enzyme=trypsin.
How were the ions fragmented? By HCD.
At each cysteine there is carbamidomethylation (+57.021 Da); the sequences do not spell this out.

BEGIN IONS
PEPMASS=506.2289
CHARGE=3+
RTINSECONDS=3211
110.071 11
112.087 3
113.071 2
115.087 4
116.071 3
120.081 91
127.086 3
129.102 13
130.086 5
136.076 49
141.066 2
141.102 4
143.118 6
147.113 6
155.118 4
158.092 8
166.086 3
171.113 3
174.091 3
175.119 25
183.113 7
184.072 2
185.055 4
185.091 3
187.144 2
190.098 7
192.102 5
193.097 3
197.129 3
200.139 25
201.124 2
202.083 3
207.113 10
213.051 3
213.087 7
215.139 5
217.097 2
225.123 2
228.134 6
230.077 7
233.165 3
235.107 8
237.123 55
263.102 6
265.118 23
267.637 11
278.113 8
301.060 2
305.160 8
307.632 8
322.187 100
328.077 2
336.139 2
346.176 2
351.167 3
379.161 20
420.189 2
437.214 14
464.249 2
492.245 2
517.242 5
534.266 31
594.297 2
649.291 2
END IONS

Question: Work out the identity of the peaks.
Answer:
mz,ion
175.119,y1 +R
322.187,y2 +F
437.214,y3 +D
534.266,y4 +P
267.637,y4 2+
649.291,y5 +D
265.118,b2 +TY
379.161,b3 +N
492.245,b4 +I
158.092,y1-NH3
305.160,y2-NH3
420.189,y3-NH3
517.242,y4-NH3
237.123,a2
351.167,a3
464.249,a4
185.091,int DP-CO
200.139,int NI-CO
202.083,int DN-CO
213.087,int DP
228.134,int NI
230.077,int DN
235.107,int FD-CO
263.102,int FD
278.113,int YN
112.087,imm(R-NH3)
120.081,imm(F)
136.076,imm(Y)

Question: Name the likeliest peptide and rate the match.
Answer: TYNIFDNDPDFR (prob. 0.99)

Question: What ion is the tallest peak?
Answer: That peak, m/z 322.187, is y2: the last 2 residues (FR), charge 1+.